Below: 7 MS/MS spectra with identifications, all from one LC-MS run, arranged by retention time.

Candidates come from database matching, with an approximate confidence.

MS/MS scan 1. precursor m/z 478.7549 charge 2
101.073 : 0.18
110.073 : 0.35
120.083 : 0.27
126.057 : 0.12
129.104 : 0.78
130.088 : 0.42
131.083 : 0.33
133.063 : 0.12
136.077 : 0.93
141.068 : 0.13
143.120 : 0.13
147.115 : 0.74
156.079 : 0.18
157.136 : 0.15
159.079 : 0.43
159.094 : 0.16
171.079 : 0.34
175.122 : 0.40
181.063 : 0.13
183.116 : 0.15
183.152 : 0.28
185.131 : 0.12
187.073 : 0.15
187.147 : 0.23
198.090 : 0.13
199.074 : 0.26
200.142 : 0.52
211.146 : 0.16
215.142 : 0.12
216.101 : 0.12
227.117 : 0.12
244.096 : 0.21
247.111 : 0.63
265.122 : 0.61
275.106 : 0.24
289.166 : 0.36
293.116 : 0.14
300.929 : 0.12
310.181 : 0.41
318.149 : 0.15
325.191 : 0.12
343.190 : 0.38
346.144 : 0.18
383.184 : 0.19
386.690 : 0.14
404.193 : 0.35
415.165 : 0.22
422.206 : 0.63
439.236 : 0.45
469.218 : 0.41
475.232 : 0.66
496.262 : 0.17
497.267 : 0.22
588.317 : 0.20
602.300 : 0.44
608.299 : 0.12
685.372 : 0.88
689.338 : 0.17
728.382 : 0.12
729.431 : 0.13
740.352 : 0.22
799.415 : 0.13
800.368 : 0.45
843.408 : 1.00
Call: IAT(-18.01)SYTYR, 0.85
Calculated mass: 955.4763 Da; Bonds covered: 6 of 7; Residues whose order the peaks leave open: T6-Y7
Ions assigned: y7 (843.408), imm Y (136.077), y7^2+ (422.206), y3 (439.236), y4 (602.300), y1 (175.122), y5 (689.338), a2 (157.136), y6^2+ (386.690), b2 (185.131)

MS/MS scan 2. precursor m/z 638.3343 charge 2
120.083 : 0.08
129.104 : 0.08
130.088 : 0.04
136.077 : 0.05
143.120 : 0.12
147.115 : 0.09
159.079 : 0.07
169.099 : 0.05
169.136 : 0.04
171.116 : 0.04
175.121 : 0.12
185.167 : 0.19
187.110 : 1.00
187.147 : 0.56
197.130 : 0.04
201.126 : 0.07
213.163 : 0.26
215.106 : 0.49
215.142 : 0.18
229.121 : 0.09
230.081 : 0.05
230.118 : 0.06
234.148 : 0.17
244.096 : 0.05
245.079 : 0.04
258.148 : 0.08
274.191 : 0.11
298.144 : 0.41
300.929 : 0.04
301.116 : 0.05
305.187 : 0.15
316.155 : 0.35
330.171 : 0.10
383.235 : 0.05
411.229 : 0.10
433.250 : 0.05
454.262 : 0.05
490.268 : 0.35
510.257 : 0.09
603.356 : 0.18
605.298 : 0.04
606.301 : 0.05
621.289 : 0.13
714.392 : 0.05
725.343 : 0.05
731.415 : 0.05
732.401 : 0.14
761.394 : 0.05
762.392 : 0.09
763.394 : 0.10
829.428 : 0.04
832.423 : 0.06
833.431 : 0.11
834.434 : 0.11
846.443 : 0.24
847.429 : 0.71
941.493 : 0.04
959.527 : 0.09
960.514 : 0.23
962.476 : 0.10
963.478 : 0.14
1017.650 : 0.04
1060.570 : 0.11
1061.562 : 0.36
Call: DVTIDQ(+0.98)LGQASK, 0.98
Calculated mass: 1274.6354 Da; Bonds covered: 10 of 11; Residues whose order the peaks leave open: D1-V2
Ions assigned: a2 (187.110), y8 (847.429), internal TI-28 (187.147), b2 (215.106), b3-18 (298.144), y10 (1061.562), y5 (490.268), b3 (316.155), y9 (960.514), internal TI (215.142), y6 (603.356), y2 (234.148), y3 (305.187), y7 (732.401), internal LG-28 (143.120), internal TID (330.171), b4-18 (411.229), y1 (147.115), internal ID (229.121), y1-18 (129.104), internal VT (201.126), internal AS (159.079), y7-18 (714.392), y4 (433.250), internal LG (171.116), internal TI-18 (197.130), y1-17 (130.088), internal DQ(+0.98) (245.079)

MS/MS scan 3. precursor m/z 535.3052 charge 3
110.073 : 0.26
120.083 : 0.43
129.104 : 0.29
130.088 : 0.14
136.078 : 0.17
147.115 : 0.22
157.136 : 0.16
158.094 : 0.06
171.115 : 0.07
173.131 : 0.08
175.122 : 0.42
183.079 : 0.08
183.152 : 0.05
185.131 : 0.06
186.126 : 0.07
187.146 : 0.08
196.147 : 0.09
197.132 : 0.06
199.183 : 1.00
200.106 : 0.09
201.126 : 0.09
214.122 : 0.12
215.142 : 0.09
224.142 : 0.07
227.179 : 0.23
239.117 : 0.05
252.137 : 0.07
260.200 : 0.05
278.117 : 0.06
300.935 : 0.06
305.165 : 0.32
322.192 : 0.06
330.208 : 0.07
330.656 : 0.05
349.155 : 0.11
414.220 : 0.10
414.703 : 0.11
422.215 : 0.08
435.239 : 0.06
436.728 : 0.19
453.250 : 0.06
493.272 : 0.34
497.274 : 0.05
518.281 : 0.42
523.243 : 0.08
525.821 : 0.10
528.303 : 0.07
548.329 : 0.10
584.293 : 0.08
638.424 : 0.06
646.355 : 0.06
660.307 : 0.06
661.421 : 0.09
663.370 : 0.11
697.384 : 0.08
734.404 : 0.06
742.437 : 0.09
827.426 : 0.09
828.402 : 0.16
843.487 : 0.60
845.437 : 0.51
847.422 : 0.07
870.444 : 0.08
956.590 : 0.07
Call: LPTHVLLPAHMGGMK picked at isotope +2, 0.85
Calculated mass: 1600.8582 Da; Bonds covered: 6 of 14; Residues whose order the peaks leave open: L1-V5, P8-A9, M11-M14
Ions assigned: y1-18 (129.104), imm H (110.073), y1 (147.115), y8 (828.402), y1-17 (130.088), y8^2+ (414.703), b5 (548.329), b6 (661.421), y5 (523.243), y6 (660.307), a2 (183.152), y6^2+ (330.656)

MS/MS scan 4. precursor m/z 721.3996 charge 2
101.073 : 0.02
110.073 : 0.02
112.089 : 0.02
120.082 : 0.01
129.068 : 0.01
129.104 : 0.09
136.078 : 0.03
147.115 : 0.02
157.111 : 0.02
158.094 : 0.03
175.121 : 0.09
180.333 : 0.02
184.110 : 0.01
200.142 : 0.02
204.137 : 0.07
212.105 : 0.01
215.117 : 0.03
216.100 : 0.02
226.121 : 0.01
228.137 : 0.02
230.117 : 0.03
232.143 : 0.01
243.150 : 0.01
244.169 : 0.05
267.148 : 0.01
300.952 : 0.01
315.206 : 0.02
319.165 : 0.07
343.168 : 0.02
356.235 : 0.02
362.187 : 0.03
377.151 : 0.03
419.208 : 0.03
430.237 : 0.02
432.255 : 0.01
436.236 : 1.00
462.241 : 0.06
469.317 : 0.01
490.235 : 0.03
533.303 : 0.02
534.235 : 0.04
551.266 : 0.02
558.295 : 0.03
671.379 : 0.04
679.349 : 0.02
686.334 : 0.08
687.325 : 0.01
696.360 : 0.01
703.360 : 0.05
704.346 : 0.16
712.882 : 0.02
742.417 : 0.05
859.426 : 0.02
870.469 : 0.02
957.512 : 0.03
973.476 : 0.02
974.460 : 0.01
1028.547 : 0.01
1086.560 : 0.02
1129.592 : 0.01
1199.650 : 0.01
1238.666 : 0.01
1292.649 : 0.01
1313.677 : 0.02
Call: KNILNYYTIN(+0.98)GK, 0.99
Calculated mass: 1440.7613 Da; Bonds covered: 11 of 11; Residues whose order the peaks leave open: none
Ions assigned: y1-18 (129.104), y2 (204.137), y3 (319.165), imm Y (136.078), b3 (356.235), y8 (973.476), y9 (1086.560), y1 (147.115), prec-17^2+ (712.882), y5 (533.303), y7 (859.426), y6-17 (679.349), y11 (1313.677), y4 (432.255), y6 (696.360), b2-17 (226.121), b2 (243.150), b4 (469.317), b10 (1238.666), y10 (1199.650)

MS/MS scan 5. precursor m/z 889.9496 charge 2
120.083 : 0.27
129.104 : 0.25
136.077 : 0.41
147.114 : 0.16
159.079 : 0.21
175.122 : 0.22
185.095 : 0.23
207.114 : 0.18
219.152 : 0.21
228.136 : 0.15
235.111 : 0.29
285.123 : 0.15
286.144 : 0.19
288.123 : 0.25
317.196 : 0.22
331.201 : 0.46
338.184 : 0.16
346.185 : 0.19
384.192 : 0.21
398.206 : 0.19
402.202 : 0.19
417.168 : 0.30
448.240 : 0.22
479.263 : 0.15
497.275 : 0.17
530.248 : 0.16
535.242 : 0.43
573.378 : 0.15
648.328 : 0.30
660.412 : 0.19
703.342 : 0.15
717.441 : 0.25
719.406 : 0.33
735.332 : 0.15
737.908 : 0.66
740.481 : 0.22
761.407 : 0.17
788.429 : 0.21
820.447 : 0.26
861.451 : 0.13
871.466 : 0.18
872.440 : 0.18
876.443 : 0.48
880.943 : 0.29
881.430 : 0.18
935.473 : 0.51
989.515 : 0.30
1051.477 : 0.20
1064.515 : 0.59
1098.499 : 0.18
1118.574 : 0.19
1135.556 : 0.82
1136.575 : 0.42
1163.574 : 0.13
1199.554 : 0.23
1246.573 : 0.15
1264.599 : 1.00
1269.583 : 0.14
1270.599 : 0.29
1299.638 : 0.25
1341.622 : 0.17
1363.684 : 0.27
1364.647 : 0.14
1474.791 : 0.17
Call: IGGSTVEAEDTSALMAAR, 0.90
Calculated mass: 1777.8516 Da; Bonds covered: 9 of 17; Cleavage: one end was not made by the enzyme; Residues whose order the peaks leave open: I1-G3, S4-V6, T11-L14
Ions assigned: y12 (1264.599), y11 (1135.556), y10 (1064.515), y9 (935.473), internal AEDT (417.168), prec-18^2+ (880.943), y8 (820.447), y4 (448.240), y3 (317.196), y1 (175.122), b5-18 (398.206), prec-17^2+ (881.430), b6-18 (497.275), b3 (228.136)

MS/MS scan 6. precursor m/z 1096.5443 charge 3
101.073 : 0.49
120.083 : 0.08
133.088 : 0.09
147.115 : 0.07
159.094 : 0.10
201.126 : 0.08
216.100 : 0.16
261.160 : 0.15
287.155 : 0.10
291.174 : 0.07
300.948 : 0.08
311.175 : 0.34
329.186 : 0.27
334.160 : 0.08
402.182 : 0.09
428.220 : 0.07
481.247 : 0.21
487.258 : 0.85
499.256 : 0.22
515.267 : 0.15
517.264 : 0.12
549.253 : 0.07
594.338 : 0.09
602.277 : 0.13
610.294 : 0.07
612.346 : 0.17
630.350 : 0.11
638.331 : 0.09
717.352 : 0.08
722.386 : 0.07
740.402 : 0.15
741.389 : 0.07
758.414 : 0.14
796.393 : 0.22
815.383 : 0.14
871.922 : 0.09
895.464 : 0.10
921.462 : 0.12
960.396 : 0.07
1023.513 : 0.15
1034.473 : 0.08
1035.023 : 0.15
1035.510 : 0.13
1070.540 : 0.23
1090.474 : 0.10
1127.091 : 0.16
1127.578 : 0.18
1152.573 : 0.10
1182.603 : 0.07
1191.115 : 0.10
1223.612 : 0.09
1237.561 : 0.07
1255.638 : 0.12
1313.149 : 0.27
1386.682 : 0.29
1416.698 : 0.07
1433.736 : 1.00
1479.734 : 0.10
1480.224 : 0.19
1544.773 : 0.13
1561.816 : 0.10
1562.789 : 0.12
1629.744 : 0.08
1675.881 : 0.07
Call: ISQWFDEQLANIVIAQNKVEENDDPENK picked at isotope +1, 0.99
Calculated mass: 3285.5790 Da; Bonds covered: 17 of 27; Residues whose order the peaks leave open: I1-S2, N11-I12, A15-E20, E21-D23, P25-E26
Ions assigned: y4 (487.258), imm Q (101.073), b3-18 (311.175), y24^2+ (1386.682), b3 (329.186), y23^2+ (1313.149), y19^2+ (1070.540), y25^2+ 13C (1480.224), y20^2+ (1127.091), internal SQ (216.100), y18^2+ (1035.023), y2 (261.160), b4 (515.267), y14^2+ (815.383), b13 (1544.773), y5 (602.277), y16^2+ (921.462), y22^2+ (1255.638), imm W (159.094), y21^2+ (1191.115), y25^2+ (1479.734), y15^2+ (871.922), internal SQW (402.182), imm F (120.083), b2 (201.126), b8 (1034.473), y14 (1629.744), internal WF (334.160), y8 (960.396), y21-17^2+ (1182.603), y1 (147.115), internal SQWF (549.253)

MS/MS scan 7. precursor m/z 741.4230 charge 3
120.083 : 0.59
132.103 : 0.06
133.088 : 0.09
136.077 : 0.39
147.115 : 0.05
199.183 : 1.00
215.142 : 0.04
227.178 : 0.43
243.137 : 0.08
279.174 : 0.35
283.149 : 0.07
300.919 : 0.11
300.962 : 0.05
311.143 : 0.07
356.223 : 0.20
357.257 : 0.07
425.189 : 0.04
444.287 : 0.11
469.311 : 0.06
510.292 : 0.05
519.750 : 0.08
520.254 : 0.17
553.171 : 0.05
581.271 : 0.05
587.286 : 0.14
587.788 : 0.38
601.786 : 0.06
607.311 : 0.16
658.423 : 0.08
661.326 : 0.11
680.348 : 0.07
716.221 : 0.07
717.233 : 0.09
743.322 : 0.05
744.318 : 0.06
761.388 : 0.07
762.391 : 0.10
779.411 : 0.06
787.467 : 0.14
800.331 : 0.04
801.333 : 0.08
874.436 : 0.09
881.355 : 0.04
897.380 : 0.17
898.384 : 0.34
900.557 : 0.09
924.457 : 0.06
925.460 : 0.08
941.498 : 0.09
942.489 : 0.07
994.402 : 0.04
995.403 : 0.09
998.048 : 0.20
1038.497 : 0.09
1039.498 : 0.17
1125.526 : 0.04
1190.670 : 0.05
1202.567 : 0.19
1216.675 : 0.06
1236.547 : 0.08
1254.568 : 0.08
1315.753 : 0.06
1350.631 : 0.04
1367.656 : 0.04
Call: LIIDNTHVVANMLETISPLK picked at isotope +1, 0.99
Calculated mass: 2220.2188 Da; Bonds covered: 11 of 19; Residues whose order the peaks leave open: D4-V8, A10-N11, T15-I16, P18-L19
Ions assigned: a2 (199.183), b2 (227.178), y18^2+ (998.048), y7 (787.467), y4 (444.287), y8 (900.557), y17^2+ (941.498), y6 (658.423), y3 (357.257), y11 (1216.675), y12 (1315.753), y1 (147.115), b11 (1190.670)

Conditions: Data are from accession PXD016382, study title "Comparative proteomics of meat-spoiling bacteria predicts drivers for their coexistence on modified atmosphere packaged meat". The sample: material: bacterial cells; medium: meat simulation medium; time: exponential growth phase. The protease here was trypsin. Recorded with HCD fragmentation (instrument: Q Exactive HF-X).